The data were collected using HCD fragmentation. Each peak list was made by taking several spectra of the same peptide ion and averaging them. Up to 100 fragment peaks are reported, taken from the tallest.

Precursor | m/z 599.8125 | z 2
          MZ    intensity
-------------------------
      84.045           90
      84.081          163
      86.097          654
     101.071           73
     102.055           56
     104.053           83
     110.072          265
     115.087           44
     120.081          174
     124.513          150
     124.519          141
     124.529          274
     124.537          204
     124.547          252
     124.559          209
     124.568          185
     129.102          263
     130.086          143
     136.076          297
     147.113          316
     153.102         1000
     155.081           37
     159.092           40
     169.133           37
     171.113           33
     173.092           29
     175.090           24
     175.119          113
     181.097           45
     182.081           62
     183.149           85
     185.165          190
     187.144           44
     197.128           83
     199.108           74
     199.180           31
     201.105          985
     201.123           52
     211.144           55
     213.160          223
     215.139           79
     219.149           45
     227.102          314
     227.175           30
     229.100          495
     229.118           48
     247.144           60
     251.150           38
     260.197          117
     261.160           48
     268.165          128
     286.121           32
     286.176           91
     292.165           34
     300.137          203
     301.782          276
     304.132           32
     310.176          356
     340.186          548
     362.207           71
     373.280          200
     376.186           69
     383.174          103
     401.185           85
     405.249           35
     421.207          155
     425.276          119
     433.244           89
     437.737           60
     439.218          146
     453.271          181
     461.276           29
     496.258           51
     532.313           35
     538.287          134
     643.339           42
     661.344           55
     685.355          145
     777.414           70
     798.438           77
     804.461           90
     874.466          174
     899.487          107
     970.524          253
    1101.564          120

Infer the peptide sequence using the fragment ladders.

With m/z 599.8125 and charge 2+, the precursor has a neutral mass of 1197.610 Da.

The y series goes from the C-terminus, and its starting value is water plus a proton (19.018):
y1 147.113: +128.095 = K
y2 310.176: +163.063 = Y
y3 439.218: +129.042 = E
y4 538.287: +99.069 = V
y5 685.355: +147.068 = F
y6 798.438: +113.083 = L/I
y7 899.487: +101.049 = T
y8 970.524: +71.037 = A
y9 1101.564: +131.040 = M
Gap from the last y ion to MH+: 97.05 = P

Starting from a proton (1.007), the b series reads from the N-terminus:
b2 229.100: +228.093 = possibly D + L/I, or E + V, or M + P, or N + N
b3 300.137: +71.037 = A
b4 401.185: +101.048 = T
b6 661.344: +260.159 = possibly F + L/I

Peptide: PMATLFVEYK | calculated mass: 1197.610 Da. The masses do not tell L from I, so that choice is not read from the ladders.

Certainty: firm
Assignments: 84.045 imm(E-H2O) | 84.081 imm(K-NH3) | 86.097 imm(L/I) | 102.055 imm(E) | 104.053 imm(M) | 120.081 imm(F) | 129.102 y1-H2O | 130.086 y1-NH3 | 136.076 imm(Y) | 147.113 y1 | 201.105 a2 | 229.100 b2 | 268.165 internal ATL-H2O | 286.121 internal MAT-H2O | 286.176 internal ATL | 292.165 y2-H2O | 300.137 b3 | 304.132 internal MAT | 310.176 y2 | 362.207 internal TLF | 376.186 internal FVE | 383.174 b4-H2O | 401.185 b4 | 421.207 y3-H2O | 433.244 internal ATLF | 439.218 y3 | 461.276 internal TLFV | 496.258 b5-H2O | 538.287 y4 | 661.344 b6 | 685.355 y5 | 798.438 y6 | 899.487 y7 | 970.524 y8 | 1101.564 y9